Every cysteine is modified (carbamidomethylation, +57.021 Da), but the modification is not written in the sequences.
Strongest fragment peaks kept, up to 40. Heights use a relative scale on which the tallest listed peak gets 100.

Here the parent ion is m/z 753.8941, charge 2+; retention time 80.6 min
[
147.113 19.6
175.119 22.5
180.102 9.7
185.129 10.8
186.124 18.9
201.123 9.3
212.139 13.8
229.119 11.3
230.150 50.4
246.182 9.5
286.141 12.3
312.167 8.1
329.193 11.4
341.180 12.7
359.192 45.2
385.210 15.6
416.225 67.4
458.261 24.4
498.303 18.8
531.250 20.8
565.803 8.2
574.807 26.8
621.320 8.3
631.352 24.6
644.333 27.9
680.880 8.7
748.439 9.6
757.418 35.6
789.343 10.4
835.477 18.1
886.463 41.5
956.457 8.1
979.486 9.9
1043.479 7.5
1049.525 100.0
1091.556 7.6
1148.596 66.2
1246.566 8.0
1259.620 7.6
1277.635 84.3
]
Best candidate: TKEVYELLDSPGR
Match probability: 0.99
Not ruled out: none
PTMs: none | Formula: C66H107N17O23 | Monoisotopic mass: 1505.7726 Da | Error: +0.7 ppm | Backbone bonds with an ion: 10 of 12 | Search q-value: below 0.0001 | Taxon: Rattus norvegicus | Measured neutral mass: 1505.774 Da
Ions assigned: y1 = 175.12 | EV-CO internal = 201.12 | b2-H2O = 212.14 | EV internal = 229.12 | b2 = 230.15 | y3-NH3 = 312.17 | y3 = 329.19 | b3-H2O = 341.18 | b3 = 359.19 | y4 = 416.23 | b4 = 458.26 | y5 = 531.25 | y10++ = 574.81 | b5 = 621.32 | y6 = 644.33 | y7 = 757.42 | y8 = 886.46 | y9 = 1049.53 | b9 = 1091.56 | y10 = 1148.60 | y11-H2O = 1259.62 | y11 = 1277.64

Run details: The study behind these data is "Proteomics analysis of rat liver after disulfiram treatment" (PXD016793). The specimen is from Rattus norvegicus. Sample conditions: strain: Sprague-Dawley; material: liver; treatment: disulfiram; dose: 100 mg/kg body weight; medium: standard diet; time: 12 weeks. Peptides were generated by digestion with trypsin. How were the spectra acquired? On Q Exactive, using HCD.